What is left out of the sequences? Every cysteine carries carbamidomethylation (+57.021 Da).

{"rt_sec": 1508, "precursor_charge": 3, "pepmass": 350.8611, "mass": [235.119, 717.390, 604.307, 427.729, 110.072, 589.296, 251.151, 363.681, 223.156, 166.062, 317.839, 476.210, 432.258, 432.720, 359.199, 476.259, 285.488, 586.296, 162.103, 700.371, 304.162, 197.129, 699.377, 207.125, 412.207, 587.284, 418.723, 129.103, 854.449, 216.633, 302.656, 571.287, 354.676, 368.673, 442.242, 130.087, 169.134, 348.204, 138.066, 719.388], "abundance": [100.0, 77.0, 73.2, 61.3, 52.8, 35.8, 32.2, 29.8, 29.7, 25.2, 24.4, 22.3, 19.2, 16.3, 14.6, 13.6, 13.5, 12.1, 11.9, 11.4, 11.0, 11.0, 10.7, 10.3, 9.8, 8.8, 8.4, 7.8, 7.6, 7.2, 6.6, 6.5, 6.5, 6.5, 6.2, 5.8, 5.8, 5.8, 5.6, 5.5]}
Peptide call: VPHLGDREK - very strong, 99%
Modified residues: none
Calculated monoisotopic mass: 1049.5618 Da
Backbone bonds with an ion: 5 of 8
Residues whose order the peaks leave open: G5-D6, R7-K9
Peak assignments: 110.072 [Imm-H] | 129.103 [y1-H2O] | 130.087 [y1-NH3] | 169.134 [a2] | 197.129 [b2] | 207.125 [internal-PH-CO] | 216.633 [y3 2+] | 223.156 [internal-HL-CO] | 235.119 [internal-PH] | 251.151 [internal-HL] | 285.488 [y7 3+] | 302.656 [y5 2+] | 317.839 [y8 3+] | 348.204 [internal-PHL] | 359.199 [y6 2+] | 418.723 [y7-H2O 2+] | 427.729 [y7 2+] | 432.258 [y3] | 442.242 [internal-LGDR] | 476.259 [y8 2+] | 586.296 [y5-H2O] | 587.284 [y5-NH3] | 604.307 [y5] | 699.377 [y6-H2O] | 717.390 [y6] | 854.449 [y7]

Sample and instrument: The origin of the sample is Homo sapiens. Fragmented by HCD.